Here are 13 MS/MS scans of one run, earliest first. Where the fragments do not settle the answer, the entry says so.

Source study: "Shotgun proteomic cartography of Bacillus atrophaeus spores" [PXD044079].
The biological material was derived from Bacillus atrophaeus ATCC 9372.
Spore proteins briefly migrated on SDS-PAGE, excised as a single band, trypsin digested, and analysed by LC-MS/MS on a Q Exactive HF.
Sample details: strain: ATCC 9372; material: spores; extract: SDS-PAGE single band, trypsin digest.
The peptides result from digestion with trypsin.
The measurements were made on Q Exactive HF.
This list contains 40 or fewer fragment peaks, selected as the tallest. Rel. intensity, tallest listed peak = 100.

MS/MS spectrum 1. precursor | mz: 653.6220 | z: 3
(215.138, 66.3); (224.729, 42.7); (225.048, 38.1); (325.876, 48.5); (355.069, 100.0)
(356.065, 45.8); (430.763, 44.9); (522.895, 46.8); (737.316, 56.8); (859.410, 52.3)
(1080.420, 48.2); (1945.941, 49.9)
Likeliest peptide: ELDQEQNDQSDNHMKK
Certainty: tentative, 60%
Precursor neutral mass: 1957.844 Da
Labelled peaks: 215.138 = a(2); 737.316 = y(12)²⁺; 859.410 = y(7)

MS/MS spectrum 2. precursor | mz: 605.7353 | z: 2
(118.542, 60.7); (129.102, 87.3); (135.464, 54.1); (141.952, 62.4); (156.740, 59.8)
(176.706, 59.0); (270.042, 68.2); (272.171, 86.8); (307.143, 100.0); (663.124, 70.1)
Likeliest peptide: unknown
Precursor neutral mass: 1209.456 Da

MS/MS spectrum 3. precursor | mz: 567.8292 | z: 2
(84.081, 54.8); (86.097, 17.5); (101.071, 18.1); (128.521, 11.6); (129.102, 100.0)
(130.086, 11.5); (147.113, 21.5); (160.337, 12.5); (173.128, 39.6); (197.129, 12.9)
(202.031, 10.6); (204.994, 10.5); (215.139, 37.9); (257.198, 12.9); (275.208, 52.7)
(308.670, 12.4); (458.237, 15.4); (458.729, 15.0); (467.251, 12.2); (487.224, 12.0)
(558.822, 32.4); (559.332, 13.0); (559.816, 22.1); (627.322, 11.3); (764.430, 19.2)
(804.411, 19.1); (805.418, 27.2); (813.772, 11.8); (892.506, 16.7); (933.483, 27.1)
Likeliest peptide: none found
Precursor neutral mass: 1133.644 Da

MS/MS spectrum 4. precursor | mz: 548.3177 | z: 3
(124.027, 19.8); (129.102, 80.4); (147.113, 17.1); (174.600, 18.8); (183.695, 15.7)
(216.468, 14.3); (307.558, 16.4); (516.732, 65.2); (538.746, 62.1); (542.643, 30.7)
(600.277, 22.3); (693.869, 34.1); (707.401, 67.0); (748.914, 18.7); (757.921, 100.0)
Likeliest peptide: KTFESIGRPLPNRK
Certainty: tentative, 60%
Precursor neutral mass: 1641.931 Da
Labelled peaks: 757.921 = y(13)²⁺; 129.102 = y(1)-H2O; 707.401 = y(12)²⁺; 542.643 = p-NH3³⁺; 748.914 = b(13)²⁺; 147.113 = y(1)

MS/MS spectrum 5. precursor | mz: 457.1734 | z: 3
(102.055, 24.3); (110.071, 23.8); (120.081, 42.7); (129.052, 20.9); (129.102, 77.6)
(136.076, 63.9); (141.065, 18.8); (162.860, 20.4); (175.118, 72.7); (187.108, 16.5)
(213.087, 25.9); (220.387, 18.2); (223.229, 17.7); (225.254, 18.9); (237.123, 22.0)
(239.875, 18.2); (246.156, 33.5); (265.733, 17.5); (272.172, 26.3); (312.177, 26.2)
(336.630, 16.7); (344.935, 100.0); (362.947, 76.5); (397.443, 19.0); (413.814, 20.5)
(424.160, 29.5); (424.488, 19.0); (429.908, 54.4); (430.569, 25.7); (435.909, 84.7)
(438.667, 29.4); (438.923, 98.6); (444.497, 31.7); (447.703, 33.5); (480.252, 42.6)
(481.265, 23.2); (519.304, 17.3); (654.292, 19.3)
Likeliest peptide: unassigned
Precursor neutral mass: 1368.498 Da

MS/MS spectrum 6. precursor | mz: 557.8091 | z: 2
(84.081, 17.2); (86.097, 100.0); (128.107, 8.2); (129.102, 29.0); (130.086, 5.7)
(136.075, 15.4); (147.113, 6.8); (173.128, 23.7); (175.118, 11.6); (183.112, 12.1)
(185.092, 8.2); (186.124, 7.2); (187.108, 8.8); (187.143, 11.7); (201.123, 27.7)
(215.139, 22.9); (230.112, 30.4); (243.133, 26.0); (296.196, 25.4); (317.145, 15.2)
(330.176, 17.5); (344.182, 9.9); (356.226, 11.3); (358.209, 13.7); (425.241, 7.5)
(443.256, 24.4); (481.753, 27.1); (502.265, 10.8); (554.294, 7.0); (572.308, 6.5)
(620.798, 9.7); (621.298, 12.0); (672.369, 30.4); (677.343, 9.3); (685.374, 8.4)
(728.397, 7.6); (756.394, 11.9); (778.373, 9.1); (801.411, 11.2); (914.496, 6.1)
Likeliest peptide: SVTVVEAGPAGK
Certainty: fair, 70%
Precursor neutral mass: 1113.604 Da
Labelled peaks: 129.102 = y(1)-H2O; 84.081 = imm(K-NH3); 187.108 = b(2); 728.397 = y(8); 186.124 = y(2)-H2O; 147.113 = y(1); 130.086 = y(1)-NH3

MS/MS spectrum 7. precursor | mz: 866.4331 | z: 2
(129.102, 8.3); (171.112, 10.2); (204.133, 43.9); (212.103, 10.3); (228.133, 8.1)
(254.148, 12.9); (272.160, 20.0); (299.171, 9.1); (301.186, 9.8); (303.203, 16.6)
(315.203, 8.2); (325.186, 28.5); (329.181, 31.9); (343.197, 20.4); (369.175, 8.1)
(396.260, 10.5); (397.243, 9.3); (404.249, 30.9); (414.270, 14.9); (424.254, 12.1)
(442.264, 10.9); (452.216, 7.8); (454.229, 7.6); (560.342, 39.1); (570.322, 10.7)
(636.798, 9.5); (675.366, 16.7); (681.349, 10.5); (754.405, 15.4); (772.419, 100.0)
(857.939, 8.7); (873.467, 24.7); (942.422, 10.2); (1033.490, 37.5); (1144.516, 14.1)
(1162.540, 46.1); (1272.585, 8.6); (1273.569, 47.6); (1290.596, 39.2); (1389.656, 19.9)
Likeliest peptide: SHNYAIHYAESVKGR
Certainty: speculative, 30%
Precursor neutral mass: 1730.852 Da
Labelled peaks: 1273.569 = b(11); 675.366 = y(6)

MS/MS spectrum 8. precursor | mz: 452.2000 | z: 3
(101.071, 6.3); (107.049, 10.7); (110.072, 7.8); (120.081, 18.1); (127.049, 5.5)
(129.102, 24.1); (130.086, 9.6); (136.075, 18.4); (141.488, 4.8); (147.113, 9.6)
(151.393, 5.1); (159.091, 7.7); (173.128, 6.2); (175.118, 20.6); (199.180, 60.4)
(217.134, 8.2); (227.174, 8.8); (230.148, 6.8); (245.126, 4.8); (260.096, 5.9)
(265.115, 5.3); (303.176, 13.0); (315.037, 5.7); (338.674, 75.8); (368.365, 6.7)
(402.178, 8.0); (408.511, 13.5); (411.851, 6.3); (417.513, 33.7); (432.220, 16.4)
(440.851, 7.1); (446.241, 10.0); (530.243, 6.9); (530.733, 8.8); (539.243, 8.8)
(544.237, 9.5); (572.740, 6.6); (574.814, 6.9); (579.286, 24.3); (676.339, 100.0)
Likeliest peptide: unassigned
Precursor neutral mass: 1353.578 Da

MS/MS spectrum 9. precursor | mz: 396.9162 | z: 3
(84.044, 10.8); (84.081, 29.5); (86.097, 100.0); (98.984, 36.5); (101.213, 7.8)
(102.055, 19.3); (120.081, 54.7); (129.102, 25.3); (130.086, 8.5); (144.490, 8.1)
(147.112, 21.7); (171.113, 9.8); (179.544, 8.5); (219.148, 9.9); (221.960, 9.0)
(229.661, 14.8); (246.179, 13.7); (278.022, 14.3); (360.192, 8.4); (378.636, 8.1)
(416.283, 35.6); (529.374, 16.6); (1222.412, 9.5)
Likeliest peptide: LKAAFEIGLVK
Certainty: good, 90%
Explained intensity: 72%; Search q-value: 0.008; Precursor neutral mass: 1187.727 Da
Labelled peaks: 86.097 = imm(L/I); 120.081 = imm(F); 416.283 = y(4); 84.081 = imm(K-NH3); 129.102 = y(1)-H2O; 147.112 = y(1); 102.055 = imm(E); 529.374 = y(5); 246.179 = y(2); 84.044 = imm(E-H2O); 171.113 = IG internal; 130.086 = y(1)-NH3

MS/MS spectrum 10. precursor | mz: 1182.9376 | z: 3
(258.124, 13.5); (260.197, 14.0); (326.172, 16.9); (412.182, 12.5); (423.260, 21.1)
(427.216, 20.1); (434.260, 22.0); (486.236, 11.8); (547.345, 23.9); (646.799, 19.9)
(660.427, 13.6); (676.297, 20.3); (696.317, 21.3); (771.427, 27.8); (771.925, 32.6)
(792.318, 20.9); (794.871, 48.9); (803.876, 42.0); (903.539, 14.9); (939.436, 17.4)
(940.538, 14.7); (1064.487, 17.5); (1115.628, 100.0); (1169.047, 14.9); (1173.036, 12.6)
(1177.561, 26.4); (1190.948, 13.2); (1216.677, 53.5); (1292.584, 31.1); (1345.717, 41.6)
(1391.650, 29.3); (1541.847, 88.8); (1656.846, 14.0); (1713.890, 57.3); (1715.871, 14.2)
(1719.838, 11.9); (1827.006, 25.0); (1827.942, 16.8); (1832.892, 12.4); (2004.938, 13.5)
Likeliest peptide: no reliable match
Precursor neutral mass: 3545.791 Da

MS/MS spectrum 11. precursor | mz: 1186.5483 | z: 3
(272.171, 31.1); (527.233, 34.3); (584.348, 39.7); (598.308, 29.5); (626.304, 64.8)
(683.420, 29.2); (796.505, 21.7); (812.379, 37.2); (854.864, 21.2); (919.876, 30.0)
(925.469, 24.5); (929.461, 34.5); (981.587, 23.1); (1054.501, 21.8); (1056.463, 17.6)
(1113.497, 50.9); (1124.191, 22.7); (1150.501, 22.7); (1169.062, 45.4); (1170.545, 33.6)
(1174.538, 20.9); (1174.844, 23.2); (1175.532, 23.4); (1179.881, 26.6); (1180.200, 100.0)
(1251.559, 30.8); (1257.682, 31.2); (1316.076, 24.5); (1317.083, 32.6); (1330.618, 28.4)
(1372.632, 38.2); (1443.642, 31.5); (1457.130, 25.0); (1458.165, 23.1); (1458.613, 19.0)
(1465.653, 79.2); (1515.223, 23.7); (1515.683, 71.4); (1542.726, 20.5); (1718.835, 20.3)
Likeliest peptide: unidentified
Precursor neutral mass: 3556.623 Da

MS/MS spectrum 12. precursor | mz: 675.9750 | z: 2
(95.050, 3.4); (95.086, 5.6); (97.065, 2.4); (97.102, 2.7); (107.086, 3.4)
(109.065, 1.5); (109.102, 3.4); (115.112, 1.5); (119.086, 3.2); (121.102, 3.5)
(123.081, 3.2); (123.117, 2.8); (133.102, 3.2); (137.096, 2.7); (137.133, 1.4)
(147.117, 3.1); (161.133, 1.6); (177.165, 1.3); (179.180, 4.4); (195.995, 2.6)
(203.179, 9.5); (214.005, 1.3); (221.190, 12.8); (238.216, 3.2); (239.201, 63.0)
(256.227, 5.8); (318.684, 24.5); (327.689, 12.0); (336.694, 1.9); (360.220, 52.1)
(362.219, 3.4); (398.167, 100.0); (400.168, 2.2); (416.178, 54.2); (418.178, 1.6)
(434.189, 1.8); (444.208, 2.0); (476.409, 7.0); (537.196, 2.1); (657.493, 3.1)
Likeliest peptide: none found
Precursor neutral mass: 1349.935 Da

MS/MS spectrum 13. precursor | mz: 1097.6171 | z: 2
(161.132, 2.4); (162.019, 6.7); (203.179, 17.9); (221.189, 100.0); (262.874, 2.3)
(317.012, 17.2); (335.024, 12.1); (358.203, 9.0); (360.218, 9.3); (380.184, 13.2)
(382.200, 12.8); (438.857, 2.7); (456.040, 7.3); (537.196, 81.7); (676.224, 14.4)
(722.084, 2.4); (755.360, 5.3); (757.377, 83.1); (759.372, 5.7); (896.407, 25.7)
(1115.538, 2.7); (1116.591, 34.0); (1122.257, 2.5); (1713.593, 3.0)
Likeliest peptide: unknown
Precursor neutral mass: 2193.220 Da